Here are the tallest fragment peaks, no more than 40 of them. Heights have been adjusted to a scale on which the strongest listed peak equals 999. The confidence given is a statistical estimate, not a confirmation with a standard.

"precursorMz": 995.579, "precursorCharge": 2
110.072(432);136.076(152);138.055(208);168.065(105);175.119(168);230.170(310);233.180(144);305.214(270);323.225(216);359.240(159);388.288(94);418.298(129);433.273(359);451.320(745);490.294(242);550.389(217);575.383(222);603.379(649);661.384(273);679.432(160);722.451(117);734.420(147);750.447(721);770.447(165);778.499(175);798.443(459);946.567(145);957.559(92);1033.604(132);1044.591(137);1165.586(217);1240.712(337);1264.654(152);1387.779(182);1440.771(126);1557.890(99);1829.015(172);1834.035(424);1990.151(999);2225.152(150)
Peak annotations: nothing assigned
Proposed sequence: not identified

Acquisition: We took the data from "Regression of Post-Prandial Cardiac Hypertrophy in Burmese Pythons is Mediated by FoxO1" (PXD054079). The sample derives from Python bivittatus. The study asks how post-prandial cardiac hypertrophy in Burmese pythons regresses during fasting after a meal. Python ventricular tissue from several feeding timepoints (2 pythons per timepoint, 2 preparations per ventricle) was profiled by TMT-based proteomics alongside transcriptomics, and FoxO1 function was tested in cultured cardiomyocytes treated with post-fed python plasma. Proteins were proteolysed with trypsin. Note that the instrument was Q Exactive HF-X. Fragment peaks have been charge-reduced to 1+ wherever their charge could be determined.